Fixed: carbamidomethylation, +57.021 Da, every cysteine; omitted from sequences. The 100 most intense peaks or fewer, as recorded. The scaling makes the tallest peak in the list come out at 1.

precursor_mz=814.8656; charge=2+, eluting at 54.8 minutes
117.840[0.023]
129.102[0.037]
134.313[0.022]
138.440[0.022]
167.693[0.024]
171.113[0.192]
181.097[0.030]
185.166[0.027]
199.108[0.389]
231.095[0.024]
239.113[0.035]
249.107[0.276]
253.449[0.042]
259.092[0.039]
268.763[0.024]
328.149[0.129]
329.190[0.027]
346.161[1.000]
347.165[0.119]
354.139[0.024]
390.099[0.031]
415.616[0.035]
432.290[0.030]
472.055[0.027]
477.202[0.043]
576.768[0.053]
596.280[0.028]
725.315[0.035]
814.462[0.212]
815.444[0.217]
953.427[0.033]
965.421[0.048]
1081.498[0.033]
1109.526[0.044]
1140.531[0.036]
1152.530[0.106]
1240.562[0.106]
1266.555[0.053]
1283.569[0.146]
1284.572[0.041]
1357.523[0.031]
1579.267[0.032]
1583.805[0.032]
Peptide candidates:
* (+43.01)-GKHTEEEVQAMPTE (70%)
* GK(+43.01)HTEEEVQAMPTE (10%)
Peak labels (first sequence):
* 346.16 = y3
* 199.11 = int. PT
* 249.11 = y2
* 171.11 = int. PT-CO
* 1283.57 = b11
* 328.15 = y3-H2O
* 347.17 = y3 13C
* 1152.53 = b10
* 576.77 = b10++
* 477.20 = y4
* 1284.57 = b11 13C
* 259.09 = int. EE
* 725.32 = b6
* 239.11 = int. HT
* 1081.50 = b9
* 953.43 = b8
* 181.10 = int. PT-H2O
* 596.28 = b5
* 231.10 = y2-H2O

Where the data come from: The analysed material came from Nematostella vectensis. The peptides result from digestion with trypsin. Instrument: Q Exactive, HCD.